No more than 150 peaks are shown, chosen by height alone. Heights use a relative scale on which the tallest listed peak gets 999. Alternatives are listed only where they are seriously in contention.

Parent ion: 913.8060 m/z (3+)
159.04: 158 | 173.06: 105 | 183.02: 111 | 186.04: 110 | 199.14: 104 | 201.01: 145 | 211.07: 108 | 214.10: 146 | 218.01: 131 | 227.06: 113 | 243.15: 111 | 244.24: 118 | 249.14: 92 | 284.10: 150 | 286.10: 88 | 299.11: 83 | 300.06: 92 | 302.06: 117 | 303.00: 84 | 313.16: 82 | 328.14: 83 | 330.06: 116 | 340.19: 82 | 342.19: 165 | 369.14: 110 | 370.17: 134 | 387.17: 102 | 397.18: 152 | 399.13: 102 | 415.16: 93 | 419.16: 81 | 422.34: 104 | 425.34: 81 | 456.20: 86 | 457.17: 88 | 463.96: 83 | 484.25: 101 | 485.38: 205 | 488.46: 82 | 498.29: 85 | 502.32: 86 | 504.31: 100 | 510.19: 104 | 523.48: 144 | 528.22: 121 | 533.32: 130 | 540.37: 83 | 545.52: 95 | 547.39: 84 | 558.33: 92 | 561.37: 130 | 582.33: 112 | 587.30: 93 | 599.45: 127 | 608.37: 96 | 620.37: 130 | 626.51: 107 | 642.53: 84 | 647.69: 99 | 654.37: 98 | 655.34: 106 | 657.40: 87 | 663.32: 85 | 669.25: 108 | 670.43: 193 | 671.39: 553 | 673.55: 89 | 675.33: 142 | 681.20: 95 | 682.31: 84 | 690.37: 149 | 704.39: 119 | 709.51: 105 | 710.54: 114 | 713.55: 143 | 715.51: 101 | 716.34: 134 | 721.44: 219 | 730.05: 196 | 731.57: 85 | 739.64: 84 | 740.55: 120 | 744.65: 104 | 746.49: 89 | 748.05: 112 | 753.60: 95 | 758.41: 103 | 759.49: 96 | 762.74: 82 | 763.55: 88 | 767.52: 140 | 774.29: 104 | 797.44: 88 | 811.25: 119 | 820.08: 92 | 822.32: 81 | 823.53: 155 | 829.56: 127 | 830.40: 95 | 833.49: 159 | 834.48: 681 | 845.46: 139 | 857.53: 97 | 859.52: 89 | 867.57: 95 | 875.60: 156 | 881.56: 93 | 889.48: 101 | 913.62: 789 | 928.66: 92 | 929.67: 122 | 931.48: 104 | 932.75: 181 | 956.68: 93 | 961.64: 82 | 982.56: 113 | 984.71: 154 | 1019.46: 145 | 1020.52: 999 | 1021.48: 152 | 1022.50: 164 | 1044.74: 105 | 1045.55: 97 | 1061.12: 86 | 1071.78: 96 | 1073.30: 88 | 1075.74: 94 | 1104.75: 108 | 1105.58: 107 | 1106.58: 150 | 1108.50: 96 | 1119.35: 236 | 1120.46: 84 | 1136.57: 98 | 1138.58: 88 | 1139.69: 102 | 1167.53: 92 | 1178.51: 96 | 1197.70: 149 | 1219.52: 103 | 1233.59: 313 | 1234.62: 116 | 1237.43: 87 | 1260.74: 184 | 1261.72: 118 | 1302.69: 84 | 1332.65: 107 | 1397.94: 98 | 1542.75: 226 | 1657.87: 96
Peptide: EGDLLFTVAK[Label:13C(6)15N(2)]DPIVNVWYSVNGER[Label:13C(6)15N(4)]
Est. probability: 0.99
Alternatives: none found
Modifications: a heavy SILAC label on K10 and a heavy SILAC label on R24
Elemental formula: C112[13C]12H189N25[15N]6O38
Precursor mass error: -2.7 ppm
Cleavages seen: 15 of 23
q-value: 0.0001
Protein: Eukaryotic translation initiation factor 3 subunit I (EIF3I, Q13347)
What each peak is:
- 302.06: b3
- 397.18: b4-H2O
- 415.16: b4
- 485.38: y4
- 528.22: b5
- 657.40: b6-H2O
- 671.39: y6
- 675.33: b6
- 704.39: b13++
- 758.41: b7-H2O
- 811.25: b15++
- 829.56: y14++
- 834.48: y7
- 857.53: b8-H2O
- 875.60: b8
- 982.56: y17++
- 1020.52: y8
- 1021.48: y8 13C
- 1106.58: y19++
- 1197.70: b11
- 1233.59: y10
- 1234.62: y10 13C
- 1332.65: y11
- 1542.75: y13
- 1657.87: y14

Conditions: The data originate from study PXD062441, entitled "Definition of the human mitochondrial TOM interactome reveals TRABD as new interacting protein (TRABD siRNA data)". The sample was obtained from Homo sapiens. Recorded for this sample: strain: HEK293 Flp-In T-REx; material: whole cell lysate; medium: SILAC DMEM high glucose with 10% dialyzed FBS; time: 72 h after siRNA transfection; silac mix: TRABD siRNA versus non-targeting siRNA. The protease here was trypsin. Fragment spectra were generated by HCD and measured on Orbitrap Ascend. Fragments were measured at unit resolution, so match them within 0.5 m/z.